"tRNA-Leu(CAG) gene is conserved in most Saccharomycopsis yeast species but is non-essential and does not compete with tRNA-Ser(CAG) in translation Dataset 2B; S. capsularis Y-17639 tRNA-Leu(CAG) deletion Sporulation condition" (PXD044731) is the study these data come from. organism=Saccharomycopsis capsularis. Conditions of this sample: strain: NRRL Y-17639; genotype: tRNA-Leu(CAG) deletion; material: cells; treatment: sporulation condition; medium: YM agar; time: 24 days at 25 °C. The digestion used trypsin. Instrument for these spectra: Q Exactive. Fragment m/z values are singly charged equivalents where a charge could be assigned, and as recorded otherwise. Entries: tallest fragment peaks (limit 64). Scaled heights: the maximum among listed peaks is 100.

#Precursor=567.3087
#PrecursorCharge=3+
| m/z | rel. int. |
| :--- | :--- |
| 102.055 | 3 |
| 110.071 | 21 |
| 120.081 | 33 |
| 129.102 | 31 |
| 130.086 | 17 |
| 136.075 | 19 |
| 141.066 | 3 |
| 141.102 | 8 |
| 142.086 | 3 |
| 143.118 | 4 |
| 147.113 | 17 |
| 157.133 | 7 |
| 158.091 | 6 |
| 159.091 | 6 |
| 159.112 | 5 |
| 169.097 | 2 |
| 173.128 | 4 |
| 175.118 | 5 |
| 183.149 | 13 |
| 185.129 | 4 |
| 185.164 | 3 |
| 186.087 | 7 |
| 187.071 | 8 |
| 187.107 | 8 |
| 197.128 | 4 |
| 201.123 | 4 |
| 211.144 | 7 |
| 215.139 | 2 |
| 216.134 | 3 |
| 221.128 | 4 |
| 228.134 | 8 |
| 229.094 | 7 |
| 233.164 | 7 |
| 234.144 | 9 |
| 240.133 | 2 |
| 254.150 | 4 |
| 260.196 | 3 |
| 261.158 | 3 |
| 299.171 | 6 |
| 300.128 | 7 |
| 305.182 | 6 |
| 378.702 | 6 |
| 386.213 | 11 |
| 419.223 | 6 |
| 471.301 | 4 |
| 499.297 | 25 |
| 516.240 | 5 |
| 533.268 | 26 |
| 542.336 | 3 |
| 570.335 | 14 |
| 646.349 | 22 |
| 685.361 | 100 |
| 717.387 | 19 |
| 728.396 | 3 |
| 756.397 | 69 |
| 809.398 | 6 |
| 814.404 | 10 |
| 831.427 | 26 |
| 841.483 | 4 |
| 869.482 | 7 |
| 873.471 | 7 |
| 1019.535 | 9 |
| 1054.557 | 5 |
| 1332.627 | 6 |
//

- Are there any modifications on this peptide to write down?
  None.

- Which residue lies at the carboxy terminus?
  Lysine [K].

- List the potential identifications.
  RASALADALNAINNASK
Probability: 99%

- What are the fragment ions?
  129.102 y1-H2O, 130.086 y1-NH3, 147.113 y1, 157.133 int. AL-CO, 158.091 b3^2, 185.129 int. AL, 186.087 int. NA, 187.071 int. AD, 216.134 y2-H2O, 228.134 int. LN, 229.094 int. NN, 234.144 y2, 299.171 int. ALN, 300.128 int. NNA, 305.182 y3, 378.702 b8^2, 386.213 b4, 419.223 y4, 471.301 a5, 499.297 b5, 516.240 y5-NH3, 533.268 y5, 542.336 a6, 570.335 b6, 646.349 y6, 685.361 b7, 717.387 y7, 756.397 b8, 814.404 y8-NH3, 831.427 y8, 841.483 a9, 869.482 b9, 1054.557 b11

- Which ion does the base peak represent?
  m/z 685.361 is b7: the first 7 residues (RASALAD), charge 1+.

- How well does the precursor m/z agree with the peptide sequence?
  The computed m/z is 567.3077; the error is therefore +1.7 ppm.